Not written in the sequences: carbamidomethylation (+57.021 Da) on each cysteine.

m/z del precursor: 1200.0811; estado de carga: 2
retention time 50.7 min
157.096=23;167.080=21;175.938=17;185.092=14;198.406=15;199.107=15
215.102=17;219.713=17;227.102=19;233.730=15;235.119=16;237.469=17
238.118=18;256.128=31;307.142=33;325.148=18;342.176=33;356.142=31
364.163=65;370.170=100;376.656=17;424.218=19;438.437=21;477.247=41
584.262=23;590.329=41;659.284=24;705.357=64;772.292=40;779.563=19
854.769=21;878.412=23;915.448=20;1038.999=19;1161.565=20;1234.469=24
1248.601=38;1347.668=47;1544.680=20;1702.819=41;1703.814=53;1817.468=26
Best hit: VDLPSANPEEVSDDIIDLLGCK
Estimated probability: 0.90
Could also be: nothing close
Modifications: only the fixed ones | Chemical formula: C102H167N25O39S | Calculated monoisotopic mass: 2398.1574 Da | Mass error: -4.1 ppm | Backbone bonds with an ion: 10 of 21 | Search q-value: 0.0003 | Residues whose order the peaks leave open: V1-D2, L3-N7, P8-E10, D13-I16, C21-K22
Labelled peaks:
157.096=23 <unassigned>;167.080=21 <unassigned>;175.938=17 <unassigned>;185.092=14 <unassigned>;198.406=15 <unassigned>;199.107=15 <unassigned>
215.102=17 <b2>;219.713=17 <unassigned>;227.102=19 <unassigned>;233.730=15 <unassigned>;235.119=16 <unassigned>;237.469=17 <unassigned>
238.118=18 <internal PSA-H2O>;256.128=31 <internal PSA>;307.142=33 <y2>;325.148=18 <unassigned>;342.176=33 <unassigned>;356.142=31 <internal PEE>
364.163=65 <y3>;370.170=100 <internal PSAN>;376.656=17 <unassigned>;424.218=19 <unassigned>;438.437=21 <unassigned>;477.247=41 <y4>
584.262=23 <unassigned>;590.329=41 <y5>;659.284=24 <unassigned>;705.357=64 <y6>;772.292=40 <unassigned>;779.563=19 <unassigned>
854.769=21 <unassigned>;878.412=23 <unassigned>;915.448=20 <unassigned>;1038.999=19 <unassigned>;1161.565=20 <y10>;1234.469=24 <unassigned>
1248.601=38 <y11>;1347.668=47 <y12>;1544.680=20 <unassigned>;1702.819=41 <y15>;1703.814=53 <y15+i>;1817.468=26 <unassigned>

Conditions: organism=Flavobacterium johnsoniae UW101. Peptides were produced with trypsin as the protease. The peptides were measured on Orbitrap Fusion Lumos.